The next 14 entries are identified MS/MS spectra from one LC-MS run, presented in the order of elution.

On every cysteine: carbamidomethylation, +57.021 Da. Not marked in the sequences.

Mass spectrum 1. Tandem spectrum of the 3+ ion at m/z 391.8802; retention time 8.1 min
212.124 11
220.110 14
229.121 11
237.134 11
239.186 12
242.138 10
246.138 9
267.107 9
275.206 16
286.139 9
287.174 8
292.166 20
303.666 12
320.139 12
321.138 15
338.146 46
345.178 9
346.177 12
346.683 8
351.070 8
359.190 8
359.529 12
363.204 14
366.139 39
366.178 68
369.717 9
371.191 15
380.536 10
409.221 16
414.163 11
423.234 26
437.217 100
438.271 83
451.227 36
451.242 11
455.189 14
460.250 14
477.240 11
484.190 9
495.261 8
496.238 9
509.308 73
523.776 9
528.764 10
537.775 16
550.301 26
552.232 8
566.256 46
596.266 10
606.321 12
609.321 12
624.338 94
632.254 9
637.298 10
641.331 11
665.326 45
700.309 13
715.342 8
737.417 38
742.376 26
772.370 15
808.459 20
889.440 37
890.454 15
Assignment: VHEALDAYKK
Estimated probability: 0.99
Other candidates: none in contention
Fragment annotation: [(275.206, "y2"), (438.271, "y3"), (509.308, "y4"), (624.338, "y5"), (737.417, "y6"), (808.459, "y7"), (537.775, "y9²⁺"), (237.134, "b2"), (366.178, "b3"), (437.217, "b4"), (550.301, "b5"), (665.326, "b6"), (606.321, "y5-H2O"), (303.666, "y5-H2O²⁺"), (460.250, "y8-H2O²⁺"), (409.221, "a4"), (267.107, "internal-HE"), (292.166, "internal-YK"), (338.146, "internal-HEA"), (363.204, "internal-AYK"), (371.191, "internal-ALDA"), (451.227, "internal-HEAL")]

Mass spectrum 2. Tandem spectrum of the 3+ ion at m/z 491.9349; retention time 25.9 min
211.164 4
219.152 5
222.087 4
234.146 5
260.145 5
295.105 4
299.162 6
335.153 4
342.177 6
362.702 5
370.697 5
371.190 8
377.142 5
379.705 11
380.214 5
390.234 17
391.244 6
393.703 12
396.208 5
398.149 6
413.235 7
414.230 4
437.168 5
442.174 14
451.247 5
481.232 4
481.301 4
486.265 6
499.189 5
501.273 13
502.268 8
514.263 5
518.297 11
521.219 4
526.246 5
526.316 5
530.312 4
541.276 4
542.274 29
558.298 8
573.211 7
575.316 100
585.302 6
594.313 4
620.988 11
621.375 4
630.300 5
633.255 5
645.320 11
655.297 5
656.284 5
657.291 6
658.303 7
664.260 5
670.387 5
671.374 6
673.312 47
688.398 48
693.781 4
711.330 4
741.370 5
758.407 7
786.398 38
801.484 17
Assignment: KFHEMIIGQGVSK
Estimated probability: 0.99
Other candidates: none in contention
Fragment annotation: [(234.146, "y2"), (390.234, "y4"), (518.297, "y5"), (575.316, "y6"), (688.398, "y7"), (801.484, "y8"), (413.235, "b3"), (542.274, "b4"), (673.312, "b5"), (786.398, "b6"), (393.703, "b6²⁺"), (501.273, "y5-NH3"), (670.387, "y7-H2O"), (671.374, "y7-NH3"), (396.208, "b3-NH3"), (655.297, "b5-H2O"), (656.284, "b5-NH3"), (645.320, "a5"), (758.407, "a6"), (486.265, "precursor-NH3³⁺"), (342.177, "internal-GQGV"), (398.149, "internal-HEM")]

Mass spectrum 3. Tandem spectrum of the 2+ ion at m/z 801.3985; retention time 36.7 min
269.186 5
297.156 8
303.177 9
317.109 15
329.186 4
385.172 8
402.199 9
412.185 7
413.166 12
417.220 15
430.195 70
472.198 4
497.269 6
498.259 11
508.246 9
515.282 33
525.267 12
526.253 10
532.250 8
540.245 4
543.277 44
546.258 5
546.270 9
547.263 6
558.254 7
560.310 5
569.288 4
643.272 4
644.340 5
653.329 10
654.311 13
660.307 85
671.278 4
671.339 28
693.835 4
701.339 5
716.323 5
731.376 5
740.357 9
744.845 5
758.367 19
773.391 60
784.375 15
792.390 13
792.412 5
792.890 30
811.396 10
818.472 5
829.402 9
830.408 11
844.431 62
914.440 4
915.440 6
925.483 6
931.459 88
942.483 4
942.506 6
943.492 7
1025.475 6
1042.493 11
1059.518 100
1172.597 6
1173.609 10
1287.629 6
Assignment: LSNDIQSAINENQR
Estimated probability: 0.99
Other candidates: none in contention
Fragment annotation: [(303.177, "y2"), (417.220, "y3"), (546.258, "y4"), (660.307, "y5"), (773.391, "y6"), (844.431, "y7"), (931.459, "y8"), (1059.518, "y9"), (1172.597, "y10"), (1287.629, "y11"), (701.339, "y12²⁺"), (430.195, "b4"), (543.277, "b5"), (671.339, "b6"), (758.367, "b7"), (829.402, "b8"), (942.483, "b9"), (643.272, "y5-NH3"), (914.440, "y8-NH3"), (1042.493, "y9-NH3"), (297.156, "b3-H2O"), (412.185, "b4-H2O"), (413.166, "b4-NH3"), (525.267, "b5-H2O"), (526.253, "b5-NH3"), (653.329, "b6-H2O"), (654.311, "b6-NH3"), (740.357, "b7-H2O"), (811.396, "b8-H2O"), (402.199, "a4"), (515.282, "a5"), (792.390, "precursor-H2O²⁺"), (792.890, "precursor-NH3²⁺"), (317.109, "internal-SND")]

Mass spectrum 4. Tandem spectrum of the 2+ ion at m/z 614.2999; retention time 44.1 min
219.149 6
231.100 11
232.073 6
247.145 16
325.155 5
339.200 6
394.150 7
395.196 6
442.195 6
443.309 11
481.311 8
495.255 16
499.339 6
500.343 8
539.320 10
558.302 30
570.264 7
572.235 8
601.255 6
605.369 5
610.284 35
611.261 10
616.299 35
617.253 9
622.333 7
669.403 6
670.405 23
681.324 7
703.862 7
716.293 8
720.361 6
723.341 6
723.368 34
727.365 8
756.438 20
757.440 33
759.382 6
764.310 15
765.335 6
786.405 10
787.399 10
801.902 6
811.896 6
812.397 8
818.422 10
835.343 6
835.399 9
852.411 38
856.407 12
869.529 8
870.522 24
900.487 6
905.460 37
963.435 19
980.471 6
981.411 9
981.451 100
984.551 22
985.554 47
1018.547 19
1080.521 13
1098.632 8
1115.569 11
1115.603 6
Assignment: FVEELDNYAK
Estimated probability: 0.99
Other candidates: none in contention
Fragment annotation: [(495.255, "y4"), (610.284, "y5"), (723.368, "y6"), (852.411, "y7"), (981.451, "y8"), (1080.521, "y9"), (247.145, "b2"), (963.435, "y8-H2O"), (219.149, "a2")]
Apparently also in the isolation window: IPLSDNSIIEK (2+, m/z 614.84): b7 727.365, y7 818.422, y8 905.460, y9 1018.547, y10 1115.603

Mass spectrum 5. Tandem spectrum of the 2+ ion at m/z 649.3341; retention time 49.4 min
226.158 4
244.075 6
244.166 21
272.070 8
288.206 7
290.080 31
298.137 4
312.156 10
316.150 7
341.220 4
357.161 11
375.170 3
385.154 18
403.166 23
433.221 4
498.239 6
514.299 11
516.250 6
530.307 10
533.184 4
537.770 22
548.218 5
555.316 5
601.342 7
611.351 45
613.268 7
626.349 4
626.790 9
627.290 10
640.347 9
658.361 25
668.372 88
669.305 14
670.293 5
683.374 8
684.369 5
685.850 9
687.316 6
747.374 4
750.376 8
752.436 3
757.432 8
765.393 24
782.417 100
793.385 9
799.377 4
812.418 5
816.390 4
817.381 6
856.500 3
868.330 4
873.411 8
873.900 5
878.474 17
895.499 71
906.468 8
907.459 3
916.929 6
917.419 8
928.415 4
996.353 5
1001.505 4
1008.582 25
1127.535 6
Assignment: ECILNGPPELR
Estimated probability: 0.99
Other candidates: none in contention
Fragment annotation: [(288.206, "y2"), (514.299, "y4"), (611.351, "y5"), (668.372, "y6"), (782.417, "y7"), (895.499, "y8"), (1008.582, "y9"), (290.080, "b2"), (403.166, "b3"), (516.250, "b4"), (687.316, "b6"), (765.393, "y7-NH3"), (878.474, "y8-NH3"), (272.070, "b2-H2O"), (385.154, "b3-H2O"), (498.239, "b4-H2O"), (613.268, "b5-NH3"), (669.305, "b6-H2O"), (670.293, "b6-NH3"), (375.170, "a3"), (341.220, "internal-ILN")]

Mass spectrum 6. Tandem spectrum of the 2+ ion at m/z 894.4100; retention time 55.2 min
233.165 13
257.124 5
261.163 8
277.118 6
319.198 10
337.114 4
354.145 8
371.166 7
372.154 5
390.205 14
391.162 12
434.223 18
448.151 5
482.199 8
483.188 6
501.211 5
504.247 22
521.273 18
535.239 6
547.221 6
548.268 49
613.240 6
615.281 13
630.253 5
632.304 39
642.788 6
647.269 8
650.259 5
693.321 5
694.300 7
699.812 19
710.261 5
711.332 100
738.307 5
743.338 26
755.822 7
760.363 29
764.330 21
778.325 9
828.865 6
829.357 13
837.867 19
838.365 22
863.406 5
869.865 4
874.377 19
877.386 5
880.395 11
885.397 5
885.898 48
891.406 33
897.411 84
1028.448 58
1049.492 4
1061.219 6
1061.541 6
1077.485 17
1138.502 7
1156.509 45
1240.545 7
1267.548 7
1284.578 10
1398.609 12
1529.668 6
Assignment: IFENQQMWYNDATK
Estimated probability: 0.99
Other candidates: none in contention
Fragment annotation: [(319.198, "y3"), (434.223, "y4"), (548.268, "y5"), (711.332, "y6"), (897.411, "y7"), (1028.448, "y8"), (1156.509, "y9"), (1284.578, "y10"), (642.788, "y10²⁺"), (1398.609, "y11"), (699.812, "y11²⁺"), (764.330, "y12²⁺"), (837.867, "y13²⁺"), (261.163, "b2"), (390.205, "b3"), (504.247, "b4"), (632.304, "b5"), (760.363, "b6"), (891.406, "b7"), (1077.485, "b8"), (1240.545, "b9"), (693.321, "y6-H2O"), (694.300, "y6-NH3"), (1138.502, "y9-H2O"), (1267.548, "y10-NH3"), (755.822, "y12-NH3²⁺"), (828.865, "y13-H2O²⁺"), (829.357, "y13-NH3²⁺"), (615.281, "b5-NH3"), (743.338, "b6-NH3"), (874.377, "b7-NH3"), (233.165, "a2"), (863.406, "a7"), (1049.492, "a8"), (885.397, "precursor-H2O²⁺"), (885.898, "precursor-NH3²⁺"), (257.124, "internal-QQ"), (277.118, "internal-FE"), (371.166, "internal-NQQ"), (372.154, "internal-ENQ"), (391.162, "internal-FEN"), (838.365, "y13²⁺ isotope")]

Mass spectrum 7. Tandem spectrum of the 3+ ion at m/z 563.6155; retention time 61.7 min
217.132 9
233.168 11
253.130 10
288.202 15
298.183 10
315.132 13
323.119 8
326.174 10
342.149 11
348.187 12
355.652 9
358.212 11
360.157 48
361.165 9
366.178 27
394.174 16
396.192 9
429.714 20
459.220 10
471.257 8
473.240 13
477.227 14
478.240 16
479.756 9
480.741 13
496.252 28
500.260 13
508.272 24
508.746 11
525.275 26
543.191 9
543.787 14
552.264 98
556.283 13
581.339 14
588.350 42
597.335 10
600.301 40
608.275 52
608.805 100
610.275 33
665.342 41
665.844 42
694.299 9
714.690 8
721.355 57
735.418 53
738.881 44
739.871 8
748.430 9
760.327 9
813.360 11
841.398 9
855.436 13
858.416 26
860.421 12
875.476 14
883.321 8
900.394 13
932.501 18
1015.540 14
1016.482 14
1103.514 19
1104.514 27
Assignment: DPFLLSGTHIMEGSGK
Estimated probability: 0.99
Other candidates: none in contention
Fragment annotation: [(348.187, "y4"), (477.227, "y5"), (608.275, "y6"), (721.355, "y7"), (858.416, "y8"), (429.714, "y8²⁺"), (1016.482, "y10"), (508.746, "y10²⁺"), (1103.514, "y11"), (552.264, "y11²⁺"), (608.805, "y12²⁺"), (665.342, "y13²⁺"), (738.881, "y14²⁺"), (525.275, "y15³⁺"), (360.157, "b3"), (473.240, "b4"), (459.220, "y5-H2O"), (841.398, "y8-NH3"), (600.301, "y12-NH3²⁺"), (342.149, "b3-H2O"), (358.212, "internal-PFL"), (665.844, "y13²⁺ isotope")]

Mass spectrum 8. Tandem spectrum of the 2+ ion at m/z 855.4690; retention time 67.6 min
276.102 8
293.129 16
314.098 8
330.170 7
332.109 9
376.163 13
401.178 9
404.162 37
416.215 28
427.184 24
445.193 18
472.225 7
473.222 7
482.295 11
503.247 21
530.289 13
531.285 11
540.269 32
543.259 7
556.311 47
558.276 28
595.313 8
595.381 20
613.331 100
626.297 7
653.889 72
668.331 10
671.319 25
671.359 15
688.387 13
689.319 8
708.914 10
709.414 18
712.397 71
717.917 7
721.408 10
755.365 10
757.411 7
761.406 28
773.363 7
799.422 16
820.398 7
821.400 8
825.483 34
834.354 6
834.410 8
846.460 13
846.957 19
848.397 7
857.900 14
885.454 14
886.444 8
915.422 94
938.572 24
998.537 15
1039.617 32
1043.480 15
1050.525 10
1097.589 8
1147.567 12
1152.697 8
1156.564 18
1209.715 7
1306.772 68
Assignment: SGMQPGLTLIVGPPGTGK
Estimated probability: 0.99
Other candidates: none in contention
Fragment annotation: [(556.311, "y6"), (613.331, "y7"), (712.397, "y8"), (825.483, "y9"), (938.572, "y10"), (1039.617, "y11"), (1152.697, "y12"), (1209.715, "y13"), (1306.772, "y14"), (653.889, "y14²⁺"), (717.917, "y15²⁺"), (276.102, "b3"), (404.162, "b4"), (671.319, "b7"), (885.454, "b9"), (998.537, "b10"), (1097.589, "b11"), (595.313, "y7-H2O"), (708.914, "y15-H2O²⁺"), (709.414, "y15-NH3²⁺"), (376.163, "a4"), (846.460, "precursor-H2O²⁺"), (846.957, "precursor-NH3²⁺"), (482.295, "internal-PGLTL"), (595.381, "internal-PGLTLI")]

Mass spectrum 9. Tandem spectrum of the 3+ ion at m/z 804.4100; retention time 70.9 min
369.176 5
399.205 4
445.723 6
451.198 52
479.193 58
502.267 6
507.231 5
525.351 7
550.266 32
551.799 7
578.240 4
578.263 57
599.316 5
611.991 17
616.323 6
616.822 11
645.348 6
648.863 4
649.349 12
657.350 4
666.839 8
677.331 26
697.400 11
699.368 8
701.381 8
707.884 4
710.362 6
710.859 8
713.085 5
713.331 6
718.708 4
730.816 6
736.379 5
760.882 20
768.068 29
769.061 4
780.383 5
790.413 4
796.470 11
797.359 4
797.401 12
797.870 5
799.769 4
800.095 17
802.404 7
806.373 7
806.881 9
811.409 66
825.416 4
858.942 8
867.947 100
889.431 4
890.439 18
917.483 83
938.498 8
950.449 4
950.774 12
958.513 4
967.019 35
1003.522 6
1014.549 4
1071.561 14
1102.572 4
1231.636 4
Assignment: [Gln->pyro-Glu]-QFGYVVLTTSHGILDHEEARR
Estimated probability: 0.90
Other candidates: none in contention
Fragment annotation: [(797.401, "y6"), (399.205, "y6²⁺"), (666.839, "y11²⁺"), (710.362, "y12²⁺"), (760.882, "y13²⁺"), (811.409, "y14²⁺"), (867.947, "y15²⁺"), (917.483, "y16²⁺"), (967.019, "y17²⁺"), (699.368, "y18³⁺"), (479.193, "b4"), (578.263, "b5"), (677.331, "b6"), (790.413, "b7"), (780.383, "y6-NH3"), (802.404, "y14-H2O²⁺"), (858.942, "y15-H2O²⁺"), (451.198, "a4"), (550.266, "a5"), (710.859, "y12²⁺ isotope")]

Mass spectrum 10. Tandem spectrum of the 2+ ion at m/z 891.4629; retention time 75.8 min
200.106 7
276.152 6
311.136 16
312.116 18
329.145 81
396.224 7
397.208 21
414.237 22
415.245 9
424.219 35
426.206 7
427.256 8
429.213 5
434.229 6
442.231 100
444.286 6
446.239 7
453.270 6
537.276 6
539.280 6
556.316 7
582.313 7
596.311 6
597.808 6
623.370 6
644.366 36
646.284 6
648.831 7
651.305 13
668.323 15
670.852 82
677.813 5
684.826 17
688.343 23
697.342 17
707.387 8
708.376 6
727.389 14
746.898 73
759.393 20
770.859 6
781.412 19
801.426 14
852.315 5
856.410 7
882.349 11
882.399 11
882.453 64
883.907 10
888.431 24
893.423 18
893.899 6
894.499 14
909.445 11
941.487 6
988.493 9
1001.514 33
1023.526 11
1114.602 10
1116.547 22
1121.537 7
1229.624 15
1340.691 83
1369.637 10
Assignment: QAEIPELIEDPLTGEK
Estimated probability: 0.99
Other candidates: none in contention
Fragment annotation: [(276.152, "y2"), (434.229, "y4"), (644.366, "y6"), (759.393, "y7"), (888.431, "y8"), (1001.514, "y9"), (1114.602, "y10"), (1340.691, "y12"), (670.852, "y12²⁺"), (727.389, "y13²⁺"), (200.106, "b2"), (329.145, "b3"), (442.231, "b4"), (539.280, "b5"), (668.323, "b6"), (781.412, "b7"), (894.499, "b8"), (1023.526, "b9"), (311.136, "b3-H2O"), (312.116, "b3-NH3"), (424.219, "b4-H2O"), (651.305, "b6-NH3"), (1121.537, "b10-NH3"), (414.237, "a4"), (882.453, "precursor-H2O²⁺"), (453.270, "internal-IPEL"), (582.313, "internal-PELIE"), (697.342, "internal-PELIED")]

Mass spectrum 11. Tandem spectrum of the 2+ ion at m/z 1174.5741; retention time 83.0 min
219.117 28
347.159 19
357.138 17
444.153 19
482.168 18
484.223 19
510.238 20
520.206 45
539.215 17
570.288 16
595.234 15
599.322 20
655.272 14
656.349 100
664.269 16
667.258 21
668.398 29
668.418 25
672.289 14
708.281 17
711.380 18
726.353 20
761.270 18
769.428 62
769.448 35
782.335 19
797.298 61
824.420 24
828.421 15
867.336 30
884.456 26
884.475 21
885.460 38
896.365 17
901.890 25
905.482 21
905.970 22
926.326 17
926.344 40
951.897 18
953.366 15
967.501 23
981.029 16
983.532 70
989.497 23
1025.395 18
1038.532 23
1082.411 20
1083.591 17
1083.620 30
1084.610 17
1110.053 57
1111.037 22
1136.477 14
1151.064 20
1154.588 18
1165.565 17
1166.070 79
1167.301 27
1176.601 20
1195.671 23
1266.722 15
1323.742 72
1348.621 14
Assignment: [Acetyl]-SSGTYGSDEVGALVVDIGSHTVR
Estimated probability: 0.99
Other candidates: none in contention
Fragment annotation: [(599.322, "y5"), (656.349, "y6"), (769.428, "y7"), (884.456, "y8"), (983.532, "y9"), (1195.671, "y11"), (1266.722, "y12"), (1323.742, "y13"), (905.970, "y18²⁺"), (1110.053, "y22²⁺"), (595.234, "b6"), (797.298, "b8"), (926.344, "b9"), (1025.395, "b10"), (1082.411, "b11"), (357.138, "b4-H2O"), (520.206, "b5-H2O"), (664.269, "b7-H2O"), (1165.565, "precursor-H2O²⁺"), (1166.070, "precursor-NH3²⁺")]

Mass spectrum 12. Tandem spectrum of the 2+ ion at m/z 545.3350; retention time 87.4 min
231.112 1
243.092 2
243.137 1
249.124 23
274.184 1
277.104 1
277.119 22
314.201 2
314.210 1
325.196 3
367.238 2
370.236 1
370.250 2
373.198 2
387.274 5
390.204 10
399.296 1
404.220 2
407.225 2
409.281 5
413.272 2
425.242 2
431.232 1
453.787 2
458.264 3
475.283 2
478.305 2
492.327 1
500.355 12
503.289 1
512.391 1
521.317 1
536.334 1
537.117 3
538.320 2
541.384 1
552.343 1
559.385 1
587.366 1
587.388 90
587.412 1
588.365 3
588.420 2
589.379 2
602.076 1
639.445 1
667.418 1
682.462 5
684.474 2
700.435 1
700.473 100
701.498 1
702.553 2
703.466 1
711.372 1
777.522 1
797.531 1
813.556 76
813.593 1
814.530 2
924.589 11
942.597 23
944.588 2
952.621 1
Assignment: FEILSLLVR
Estimated probability: 0.99
Other candidates: none in contention
Fragment annotation: [(274.184, "y2"), (387.274, "y3"), (500.355, "y4"), (587.388, "y5"), (700.473, "y6"), (813.556, "y7"), (942.597, "y8"), (277.119, "b2"), (390.204, "b3"), (503.289, "b4"), (370.250, "y3-NH3"), (682.462, "y6-H2O"), (924.589, "y8-H2O"), (249.124, "a2"), (536.334, "precursor-H2O²⁺"), (243.137, "internal-EI"), (314.210, "internal-ILS")]

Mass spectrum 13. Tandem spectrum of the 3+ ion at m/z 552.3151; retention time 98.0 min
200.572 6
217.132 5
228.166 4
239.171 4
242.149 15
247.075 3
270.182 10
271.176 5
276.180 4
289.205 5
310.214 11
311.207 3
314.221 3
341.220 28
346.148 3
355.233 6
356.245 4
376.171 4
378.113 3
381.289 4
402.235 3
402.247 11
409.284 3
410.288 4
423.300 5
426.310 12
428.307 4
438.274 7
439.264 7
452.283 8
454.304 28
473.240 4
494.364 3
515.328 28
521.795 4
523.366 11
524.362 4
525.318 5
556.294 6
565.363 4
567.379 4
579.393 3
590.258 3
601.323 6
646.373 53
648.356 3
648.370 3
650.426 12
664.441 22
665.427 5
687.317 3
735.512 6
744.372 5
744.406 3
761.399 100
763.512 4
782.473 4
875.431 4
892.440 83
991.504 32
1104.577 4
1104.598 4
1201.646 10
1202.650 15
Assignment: VIGAIPIVMDMLNIR
Estimated probability: 0.99
Other candidates: none in contention
Fragment annotation: [(402.247, "y3"), (515.328, "y4"), (646.373, "y5"), (761.399, "y6"), (892.440, "y7"), (991.504, "y8"), (1104.598, "y9"), (1201.646, "y10"), (601.323, "y10²⁺"), (270.182, "b3"), (341.220, "b4"), (454.304, "b5"), (664.441, "b7"), (763.512, "b8"), (271.176, "y2-NH3"), (744.372, "y6-NH3"), (426.310, "a5"), (735.512, "a8"), (242.149, "internal-IGA"), (247.075, "internal-MD"), (310.214, "internal-PIV"), (355.233, "internal-IGAI"), (378.113, "internal-MDM"), (423.300, "internal-IPIV"), (1202.650, "y10 isotope")]

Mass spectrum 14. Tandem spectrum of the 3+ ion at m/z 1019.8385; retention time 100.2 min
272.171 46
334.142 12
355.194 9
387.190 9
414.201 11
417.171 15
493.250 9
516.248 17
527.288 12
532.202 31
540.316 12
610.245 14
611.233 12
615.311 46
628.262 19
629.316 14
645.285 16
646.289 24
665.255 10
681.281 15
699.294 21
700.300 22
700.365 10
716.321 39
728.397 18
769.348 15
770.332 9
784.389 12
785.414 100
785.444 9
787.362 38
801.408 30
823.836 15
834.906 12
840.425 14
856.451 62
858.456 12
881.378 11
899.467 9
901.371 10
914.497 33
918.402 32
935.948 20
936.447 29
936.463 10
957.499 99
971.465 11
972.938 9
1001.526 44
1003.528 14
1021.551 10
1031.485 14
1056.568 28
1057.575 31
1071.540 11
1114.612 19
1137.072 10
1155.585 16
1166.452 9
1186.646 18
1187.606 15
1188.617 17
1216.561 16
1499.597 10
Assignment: TFDNDSSGNIDFGEFLIAISITAQQEPK
Estimated probability: 0.90
Other candidates: none in contention
Fragment annotation: [(629.316, "y5"), (700.365, "y6"), (801.408, "y7"), (914.497, "y8"), (1001.526, "y9"), (1114.612, "y10"), (1166.452, "b11"), (1499.597, "b14"), (355.194, "y3-H2O"), (784.389, "y7-NH3")]

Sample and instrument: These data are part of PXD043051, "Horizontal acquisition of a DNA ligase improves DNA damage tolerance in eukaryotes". Species sampled: Adineta vaga. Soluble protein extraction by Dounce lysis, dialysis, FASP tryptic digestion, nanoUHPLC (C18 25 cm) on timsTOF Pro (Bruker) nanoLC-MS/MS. Proteins were subjected to digestion with trypsin. Measured on timsTOF Pro.